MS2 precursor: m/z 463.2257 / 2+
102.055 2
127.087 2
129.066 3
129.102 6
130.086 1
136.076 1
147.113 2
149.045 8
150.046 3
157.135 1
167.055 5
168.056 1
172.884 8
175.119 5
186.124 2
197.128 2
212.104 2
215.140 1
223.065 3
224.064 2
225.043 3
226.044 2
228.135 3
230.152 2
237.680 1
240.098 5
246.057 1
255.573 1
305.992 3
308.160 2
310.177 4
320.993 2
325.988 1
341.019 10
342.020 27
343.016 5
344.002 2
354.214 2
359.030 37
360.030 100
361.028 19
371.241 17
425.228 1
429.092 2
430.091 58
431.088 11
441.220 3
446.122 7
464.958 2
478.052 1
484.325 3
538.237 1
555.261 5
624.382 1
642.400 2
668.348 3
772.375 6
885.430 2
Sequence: EQINMYK, 90%
Modified residues: none
Elemental formula: C40H64N10O13S
From protein: Antiviral innate immune response receptor RIG-I (RIGI, O95786)
Location: 751-757
Observed mass: 924.437 Da
Order not shown by the fragments: E1-Q2
Peak annotations:
ion	m/z
y1	147.113
y2	310.177
y3	441.220
y4	555.261
y5	668.348
y1-H2O	129.102
y1-NH3	130.086
y4-NH3	538.237
b2-H2O	240.098
a1	102.055
imm. Y	136.076

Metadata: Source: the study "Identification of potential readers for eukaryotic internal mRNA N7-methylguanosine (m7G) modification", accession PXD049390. Derived from Homo sapiens. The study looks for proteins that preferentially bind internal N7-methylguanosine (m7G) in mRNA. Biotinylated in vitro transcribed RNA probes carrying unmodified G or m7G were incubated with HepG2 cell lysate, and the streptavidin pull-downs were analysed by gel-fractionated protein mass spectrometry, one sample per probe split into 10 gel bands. The proteins underwent trypsin digestion. The data come from Orbitrap Fusion Lumos.